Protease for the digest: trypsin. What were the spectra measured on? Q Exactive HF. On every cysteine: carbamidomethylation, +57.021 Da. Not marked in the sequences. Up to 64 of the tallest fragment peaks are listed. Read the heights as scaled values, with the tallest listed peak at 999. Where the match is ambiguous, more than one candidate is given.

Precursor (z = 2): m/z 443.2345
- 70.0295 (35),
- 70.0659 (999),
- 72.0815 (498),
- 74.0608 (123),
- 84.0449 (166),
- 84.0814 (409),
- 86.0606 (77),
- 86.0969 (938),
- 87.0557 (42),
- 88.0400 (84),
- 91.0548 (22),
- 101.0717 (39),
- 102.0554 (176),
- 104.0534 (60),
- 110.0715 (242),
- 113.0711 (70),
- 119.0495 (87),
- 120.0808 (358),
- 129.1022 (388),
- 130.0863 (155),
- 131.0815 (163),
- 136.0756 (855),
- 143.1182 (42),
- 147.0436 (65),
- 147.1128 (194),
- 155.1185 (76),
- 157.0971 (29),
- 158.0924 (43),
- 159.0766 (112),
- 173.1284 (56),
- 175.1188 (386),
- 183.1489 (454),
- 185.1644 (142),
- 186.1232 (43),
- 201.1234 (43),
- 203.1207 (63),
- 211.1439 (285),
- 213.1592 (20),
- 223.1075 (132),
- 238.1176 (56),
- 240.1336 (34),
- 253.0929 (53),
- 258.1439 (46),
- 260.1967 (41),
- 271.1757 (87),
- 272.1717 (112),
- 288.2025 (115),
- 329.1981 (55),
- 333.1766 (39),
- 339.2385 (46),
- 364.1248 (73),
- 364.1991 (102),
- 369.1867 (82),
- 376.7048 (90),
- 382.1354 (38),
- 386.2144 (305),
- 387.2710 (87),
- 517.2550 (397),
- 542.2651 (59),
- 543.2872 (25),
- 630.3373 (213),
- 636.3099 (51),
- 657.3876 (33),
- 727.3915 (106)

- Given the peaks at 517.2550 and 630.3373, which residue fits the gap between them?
  The residue matching the gap of 113.0823 is leucine or isoleucine (L/I), residue mass 113.0841.

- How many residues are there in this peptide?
  Its length is 8 residues.

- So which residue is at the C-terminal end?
  Arginine (R).

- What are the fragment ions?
  Imm-P 70.0659; Imm-L/I 86.0969; y4 517.2550; y1 175.1188; y3 386.2144; y5 630.3373; a2 131.0815; Imm-T 74.0608; b2 159.0766; y6 727.3915; y6 2+ 364.1991; y3-NH3 369.1867; Imm-M 104.0534; b3-H2O 238.1176; y1-NH3 158.0924; Imm-N 87.0557

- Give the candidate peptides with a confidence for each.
  - GTPLMPNR - 0.99